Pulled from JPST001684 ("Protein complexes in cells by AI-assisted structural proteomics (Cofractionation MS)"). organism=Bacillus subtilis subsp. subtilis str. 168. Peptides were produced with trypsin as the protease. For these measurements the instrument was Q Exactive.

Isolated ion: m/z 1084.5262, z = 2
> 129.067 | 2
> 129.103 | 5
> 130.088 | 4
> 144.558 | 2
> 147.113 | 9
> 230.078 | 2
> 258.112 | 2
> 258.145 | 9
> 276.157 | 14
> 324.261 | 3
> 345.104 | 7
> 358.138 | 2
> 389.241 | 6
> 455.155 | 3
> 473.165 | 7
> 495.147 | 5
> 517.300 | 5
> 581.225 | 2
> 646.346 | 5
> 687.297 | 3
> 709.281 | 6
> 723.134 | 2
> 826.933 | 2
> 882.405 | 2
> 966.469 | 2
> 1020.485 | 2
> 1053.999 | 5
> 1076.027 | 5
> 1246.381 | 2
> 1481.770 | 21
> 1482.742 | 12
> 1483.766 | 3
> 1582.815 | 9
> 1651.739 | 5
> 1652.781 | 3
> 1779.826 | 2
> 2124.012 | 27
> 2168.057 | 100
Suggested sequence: GANDDITPAYALNALEQIEK with a sodium ion in place of a proton (+21.982 Da) (unlocalised) (fairly high)
Measured neutral mass: 2167.038 Da
Marked peaks: 129.067: b2, 129.103: y1-H2O, 130.088: y1-NH3, 147.113: y1, 258.145: y2-H2O, 276.157: y2, 345.104: int(NDD), 358.138: b4, 389.241: y3, 455.155: b5-H2O, 473.165: b5, 517.300: y4, 687.297: b7, 1076.027: parent-NH3++, 1481.770: y13, 1582.815: y14, 1779.826: b17, 2168.057: parent